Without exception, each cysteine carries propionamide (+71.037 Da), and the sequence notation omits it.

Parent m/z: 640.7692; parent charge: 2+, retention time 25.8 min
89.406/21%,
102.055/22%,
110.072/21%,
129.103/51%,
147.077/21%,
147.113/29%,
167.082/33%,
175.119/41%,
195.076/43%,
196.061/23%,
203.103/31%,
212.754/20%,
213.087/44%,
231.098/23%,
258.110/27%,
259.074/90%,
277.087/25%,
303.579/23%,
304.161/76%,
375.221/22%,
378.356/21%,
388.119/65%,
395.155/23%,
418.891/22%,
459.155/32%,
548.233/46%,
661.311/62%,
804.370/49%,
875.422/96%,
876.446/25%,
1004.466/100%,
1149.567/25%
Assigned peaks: 175.119 -> y1; 304.161 -> y2; 548.233 -> y4; 661.311 -> y5; 804.370 -> y6; 875.422 -> y7; 1004.466 -> y8; 277.087 -> b2; 213.087 -> b2-CH4SO; 259.074 -> b2-H2O; 388.119 -> b3-H2O; 459.155 -> b4-H2O; 102.055 -> a1
Call: EM(ox)EAE(me)LEDER - strong
Molecular formula: C50H81N13O24S
Theoretical neutral mass: 1279.5238 Da
Error: +0.0 ppm
Backbone bonds with an ion: 7 of 9
Neutral mass: 1279.524 Da
Stretches of unproven order: E1-M2, E7-D8

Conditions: This one is from Bos taurus. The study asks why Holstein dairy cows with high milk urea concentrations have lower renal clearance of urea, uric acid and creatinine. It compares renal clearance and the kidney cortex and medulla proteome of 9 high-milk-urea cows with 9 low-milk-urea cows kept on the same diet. Digestion protease: trypsin. Spectra from Q Exactive HF.